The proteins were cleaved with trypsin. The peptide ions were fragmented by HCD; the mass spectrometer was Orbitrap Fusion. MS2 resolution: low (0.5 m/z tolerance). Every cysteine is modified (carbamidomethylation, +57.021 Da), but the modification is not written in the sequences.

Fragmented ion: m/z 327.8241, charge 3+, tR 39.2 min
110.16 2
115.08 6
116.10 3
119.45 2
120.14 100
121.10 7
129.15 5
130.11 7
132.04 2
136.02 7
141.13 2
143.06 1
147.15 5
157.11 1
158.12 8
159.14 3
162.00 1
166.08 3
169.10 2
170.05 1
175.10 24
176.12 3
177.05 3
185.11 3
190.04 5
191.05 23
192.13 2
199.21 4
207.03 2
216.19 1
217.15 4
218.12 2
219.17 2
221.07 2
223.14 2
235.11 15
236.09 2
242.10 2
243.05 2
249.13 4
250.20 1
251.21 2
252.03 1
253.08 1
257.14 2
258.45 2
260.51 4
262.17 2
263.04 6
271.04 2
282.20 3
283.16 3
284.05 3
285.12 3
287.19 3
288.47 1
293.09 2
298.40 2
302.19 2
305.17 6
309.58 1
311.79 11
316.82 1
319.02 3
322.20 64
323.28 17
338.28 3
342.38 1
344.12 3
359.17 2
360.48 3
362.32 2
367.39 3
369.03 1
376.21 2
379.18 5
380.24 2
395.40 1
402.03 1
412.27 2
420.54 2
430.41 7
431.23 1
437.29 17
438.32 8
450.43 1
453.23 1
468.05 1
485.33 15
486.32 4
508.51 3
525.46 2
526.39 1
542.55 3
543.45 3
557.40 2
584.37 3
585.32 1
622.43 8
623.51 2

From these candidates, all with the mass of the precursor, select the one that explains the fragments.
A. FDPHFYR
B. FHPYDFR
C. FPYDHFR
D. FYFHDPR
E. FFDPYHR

A; FDPHFYR.

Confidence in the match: 0.95
Peak assignments: immonium H = 110.16; immonium F = 120.14; immonium Y = 136.02; y_1 = 175.10; a_2 = 235.11; b_2 = 263.04; y_4++ = 311.79; precursor-H2O+++ = 322.20; y_2 = 338.28; y_3 = 485.33; y_3 isotope = 486.32; y_4 = 622.43; y_4 isotope = 623.51